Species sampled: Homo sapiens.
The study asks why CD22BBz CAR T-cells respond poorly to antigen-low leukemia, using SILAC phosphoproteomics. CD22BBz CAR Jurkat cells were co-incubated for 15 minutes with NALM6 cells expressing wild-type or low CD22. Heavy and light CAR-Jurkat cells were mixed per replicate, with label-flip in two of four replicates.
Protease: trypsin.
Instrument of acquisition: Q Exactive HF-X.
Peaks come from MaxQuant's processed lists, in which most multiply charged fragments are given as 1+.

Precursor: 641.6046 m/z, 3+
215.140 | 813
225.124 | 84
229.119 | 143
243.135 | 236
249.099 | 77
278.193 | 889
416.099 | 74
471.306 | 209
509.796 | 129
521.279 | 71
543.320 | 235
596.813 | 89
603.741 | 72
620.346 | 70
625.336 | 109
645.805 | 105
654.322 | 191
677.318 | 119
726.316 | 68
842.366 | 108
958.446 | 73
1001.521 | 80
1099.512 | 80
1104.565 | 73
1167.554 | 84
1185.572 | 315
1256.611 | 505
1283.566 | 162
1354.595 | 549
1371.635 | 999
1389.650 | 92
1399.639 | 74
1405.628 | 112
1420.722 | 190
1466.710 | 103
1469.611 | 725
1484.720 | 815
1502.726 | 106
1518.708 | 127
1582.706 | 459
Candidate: EIIDAS(ph)DKEGM(ox)S(ph)PAKR (very likely, 90%)
Molecular formula: C72H125N21O34P2S; Calculated mass: 1921.7894 Da; Precursor mass error: +1.3 ppm; Bonds covered: 4 of 15; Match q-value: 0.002; Protein's organism: Homo sapiens; Precursor neutral mass: 1921.792 Da; Order not fixed by the main ion series: E1-I2, I3-D7, K8-E9, G10-S12, P13-R16
Assigned peaks: a2+ at 215.140, b2-H2O+ at 225.124, b2+ at 243.135, y4+ at 471.306, b7-H3PO4+ at 726.316, y7+ at 842.366, y9-H3PO4+ at 1001.521, y9+ at 1099.512, y11-H3PO4+ at 1283.566, y12-H3PO4+ at 1354.595, y13-H3PO4+ at 1469.611, y14-H3PO4+ at 1582.706